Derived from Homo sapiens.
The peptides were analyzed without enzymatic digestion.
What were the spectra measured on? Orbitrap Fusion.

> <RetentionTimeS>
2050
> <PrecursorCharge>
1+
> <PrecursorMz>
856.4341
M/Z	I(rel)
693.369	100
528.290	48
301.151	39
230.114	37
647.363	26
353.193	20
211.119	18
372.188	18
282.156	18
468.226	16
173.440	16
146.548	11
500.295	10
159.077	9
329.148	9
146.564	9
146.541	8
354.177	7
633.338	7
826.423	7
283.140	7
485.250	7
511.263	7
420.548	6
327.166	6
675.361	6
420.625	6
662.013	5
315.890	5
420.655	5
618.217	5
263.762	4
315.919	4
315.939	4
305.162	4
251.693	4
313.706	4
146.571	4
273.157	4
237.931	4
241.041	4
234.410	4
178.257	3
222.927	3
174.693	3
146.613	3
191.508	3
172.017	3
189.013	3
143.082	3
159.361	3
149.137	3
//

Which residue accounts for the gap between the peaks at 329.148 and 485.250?
The match is arginine (R): gap 156.102, residue mass 156.101.

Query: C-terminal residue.
It is tyrosine (Y).

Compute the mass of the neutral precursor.
855.427 Da, the result of (m/z minus 1.00728) times 1.

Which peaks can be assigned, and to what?
329.148 is y2 +FY | 485.250 is y3 +R | 159.077 is b2 +SA | 230.114 is b3 +A | 301.151 is b4 +A | 372.188 is b5 +A | 528.290 is b6 +R | 675.361 is b7 +F | 283.140 is b4-18 | 354.177 is b5-18 | 511.263 is b6-17 | 273.157 is a4 | 500.295 is a6 | 647.363 is a7

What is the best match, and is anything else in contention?
SAAAARFY, high